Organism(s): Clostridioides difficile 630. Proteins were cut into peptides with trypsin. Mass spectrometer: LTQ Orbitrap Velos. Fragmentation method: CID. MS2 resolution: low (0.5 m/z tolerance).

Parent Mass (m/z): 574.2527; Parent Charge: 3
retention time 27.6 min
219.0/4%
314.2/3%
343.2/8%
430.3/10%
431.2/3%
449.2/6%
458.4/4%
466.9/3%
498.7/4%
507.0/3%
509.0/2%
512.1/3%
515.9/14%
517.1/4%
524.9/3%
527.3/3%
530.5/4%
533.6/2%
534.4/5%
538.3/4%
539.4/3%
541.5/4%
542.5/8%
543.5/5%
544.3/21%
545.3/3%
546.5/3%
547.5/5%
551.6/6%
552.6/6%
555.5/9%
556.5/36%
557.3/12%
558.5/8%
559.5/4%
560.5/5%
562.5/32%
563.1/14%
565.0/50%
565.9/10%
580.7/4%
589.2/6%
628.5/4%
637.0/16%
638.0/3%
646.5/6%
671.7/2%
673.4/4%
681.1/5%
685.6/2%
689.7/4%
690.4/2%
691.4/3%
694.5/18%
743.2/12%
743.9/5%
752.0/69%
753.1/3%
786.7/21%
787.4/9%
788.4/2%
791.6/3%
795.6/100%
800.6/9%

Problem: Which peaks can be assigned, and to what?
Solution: 343.2: y3, 430.3: y4, 515.9: y9^2+ or b9-H2O^2+, 544.3: y5, 545.3: y5 isotope, 637.0: y11^2+, 673.4: y6, 691.4: b6, 694.5: y12^2+, 752.0: y13^2+, 787.4: y7, 788.4: y7 isotope, 795.6: y14^2+

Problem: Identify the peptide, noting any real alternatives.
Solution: MSDDIEDKNENSPAR [0.99]